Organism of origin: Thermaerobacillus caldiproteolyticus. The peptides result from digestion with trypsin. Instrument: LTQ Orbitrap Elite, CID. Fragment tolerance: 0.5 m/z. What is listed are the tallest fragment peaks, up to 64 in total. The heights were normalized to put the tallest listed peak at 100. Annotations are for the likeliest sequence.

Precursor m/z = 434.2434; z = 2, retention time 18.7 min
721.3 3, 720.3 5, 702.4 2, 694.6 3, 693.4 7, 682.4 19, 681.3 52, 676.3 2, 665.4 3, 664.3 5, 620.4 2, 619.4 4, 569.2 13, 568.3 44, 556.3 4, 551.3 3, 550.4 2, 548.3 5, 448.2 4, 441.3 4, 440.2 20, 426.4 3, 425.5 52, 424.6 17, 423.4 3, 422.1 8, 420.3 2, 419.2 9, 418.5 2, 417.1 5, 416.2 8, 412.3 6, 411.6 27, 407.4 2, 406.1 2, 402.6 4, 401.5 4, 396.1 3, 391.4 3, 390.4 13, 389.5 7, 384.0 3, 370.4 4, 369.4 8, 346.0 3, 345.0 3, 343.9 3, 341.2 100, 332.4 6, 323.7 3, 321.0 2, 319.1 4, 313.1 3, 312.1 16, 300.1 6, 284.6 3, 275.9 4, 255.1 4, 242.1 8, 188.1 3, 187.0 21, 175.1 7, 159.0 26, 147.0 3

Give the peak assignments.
[(175.1, "y1 +R"), (312.1, "y2 +H"), (440.2, "y3 +Q"), (568.3, "y4 +Q"), (681.3, "y5 +L"), (341.2, "y5(2+)"), (187.0, "b2 +SV"), (300.1, "b3 +L"), (556.3, "b5 +QQ"), (693.4, "b6 +H"), (551.3, "y4-17"), (664.3, "y5-17"), (676.3, "b6-17"), (159.0, "a2"), (425.5, "precursor-18(2+)"), (441.3, "y3 13C"), (569.2, "y4 13C"), (682.4, "y5 13C")]

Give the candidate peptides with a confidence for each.
SVLQQHR
Reliability: 99%

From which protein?
DNA polymerase III PolC-type (polC, A0A7W0BXV0), residues 648 to 654.

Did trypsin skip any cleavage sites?
Zero.